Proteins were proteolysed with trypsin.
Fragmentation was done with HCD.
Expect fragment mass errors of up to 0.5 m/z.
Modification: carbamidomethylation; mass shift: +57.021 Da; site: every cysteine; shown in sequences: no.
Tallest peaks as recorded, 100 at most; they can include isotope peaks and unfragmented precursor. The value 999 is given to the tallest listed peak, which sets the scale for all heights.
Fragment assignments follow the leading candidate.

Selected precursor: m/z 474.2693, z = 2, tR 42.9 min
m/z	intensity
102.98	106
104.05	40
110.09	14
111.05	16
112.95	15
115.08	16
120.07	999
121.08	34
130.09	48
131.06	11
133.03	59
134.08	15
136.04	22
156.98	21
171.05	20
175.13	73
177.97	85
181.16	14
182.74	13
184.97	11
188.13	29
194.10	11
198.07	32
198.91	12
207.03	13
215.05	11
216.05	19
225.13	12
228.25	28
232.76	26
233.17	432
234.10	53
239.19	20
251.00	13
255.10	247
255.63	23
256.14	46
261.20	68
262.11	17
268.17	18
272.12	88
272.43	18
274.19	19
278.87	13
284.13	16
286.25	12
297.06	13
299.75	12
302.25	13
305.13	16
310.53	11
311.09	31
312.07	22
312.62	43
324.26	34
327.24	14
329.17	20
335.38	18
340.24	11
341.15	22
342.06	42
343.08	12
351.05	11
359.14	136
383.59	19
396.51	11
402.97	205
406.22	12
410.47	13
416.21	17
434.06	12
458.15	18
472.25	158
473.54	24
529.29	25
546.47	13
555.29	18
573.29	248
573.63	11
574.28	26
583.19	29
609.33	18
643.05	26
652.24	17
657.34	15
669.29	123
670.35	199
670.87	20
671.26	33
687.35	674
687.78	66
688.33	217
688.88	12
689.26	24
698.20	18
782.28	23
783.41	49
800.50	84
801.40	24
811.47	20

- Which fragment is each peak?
  175.13 y(1) | 272.12 y(2) | 359.14 y(3) | 472.25 y(4) | 573.29 y(5) | 687.35 y(6) | 800.50 y(7) | 261.20 b(2) | 156.98 y(1)-18 | 255.10 y(2)-17 | 341.15 y(3)-18 | 342.06 y(3)-17 | 669.29 y(6)-18 | 670.35 y(6)-17 | 783.41 y(7)-17 | 233.17 a(2) | 801.40 y(7) 13C

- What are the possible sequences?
  FLNTLSPR
How sure: 0.99

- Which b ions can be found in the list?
  b2.

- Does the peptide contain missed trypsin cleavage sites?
  Missed cleavages: none.

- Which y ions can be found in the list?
  y1, y2, y3, y4, y5, y6 and y7.

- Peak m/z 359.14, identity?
  The peak at m/z 359.14 is the ion y(3), which here means the last 3 residues (SPR), charge 1+.